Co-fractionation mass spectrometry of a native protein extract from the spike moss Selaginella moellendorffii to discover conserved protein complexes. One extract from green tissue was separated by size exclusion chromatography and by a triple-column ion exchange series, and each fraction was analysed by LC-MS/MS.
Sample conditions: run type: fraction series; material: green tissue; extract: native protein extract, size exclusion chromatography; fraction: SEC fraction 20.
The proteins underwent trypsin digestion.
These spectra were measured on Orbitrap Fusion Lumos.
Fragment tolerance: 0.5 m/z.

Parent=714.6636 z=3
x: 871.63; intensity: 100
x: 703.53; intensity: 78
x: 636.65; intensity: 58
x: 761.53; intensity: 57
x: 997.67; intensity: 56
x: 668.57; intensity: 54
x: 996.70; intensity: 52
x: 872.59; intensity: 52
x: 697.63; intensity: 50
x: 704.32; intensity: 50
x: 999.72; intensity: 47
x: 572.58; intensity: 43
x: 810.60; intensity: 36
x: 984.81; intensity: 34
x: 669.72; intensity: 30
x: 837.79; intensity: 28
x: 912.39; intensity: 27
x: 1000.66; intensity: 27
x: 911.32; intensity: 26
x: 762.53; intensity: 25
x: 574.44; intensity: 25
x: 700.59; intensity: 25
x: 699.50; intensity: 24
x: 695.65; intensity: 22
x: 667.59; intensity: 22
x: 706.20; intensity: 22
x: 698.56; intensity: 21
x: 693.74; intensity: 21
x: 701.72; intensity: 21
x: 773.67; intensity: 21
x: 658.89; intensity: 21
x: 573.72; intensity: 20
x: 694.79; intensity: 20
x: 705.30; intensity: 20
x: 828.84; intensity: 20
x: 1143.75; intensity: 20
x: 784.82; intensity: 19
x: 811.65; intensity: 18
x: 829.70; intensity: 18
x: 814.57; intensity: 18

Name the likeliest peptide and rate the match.
DRLDFYWFQGDTEFFR (prob. 99%)

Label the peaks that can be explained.
b8++ 572.58
b9++ 636.65
y5+ 699.50
b6+ 810.60
b6+ 13C 811.65
y6+ 814.57
b13++ 837.79
y7+ 871.63
y7+ 13C 872.59
b14++ 911.32
b15++ 984.81
b7+ 996.70
y8+ 999.72
y8+ 13C 1000.66
b8+ 1143.75

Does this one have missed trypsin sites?
Missed cleavage count: 1; located after R2.

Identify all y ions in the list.
y5, y6, y7 and y8.

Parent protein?
Divinyl ether synthase CYP74M3 (CYP74M3, D8QZ31), residues 36 to 51; number of other genes with the same peptide: 1.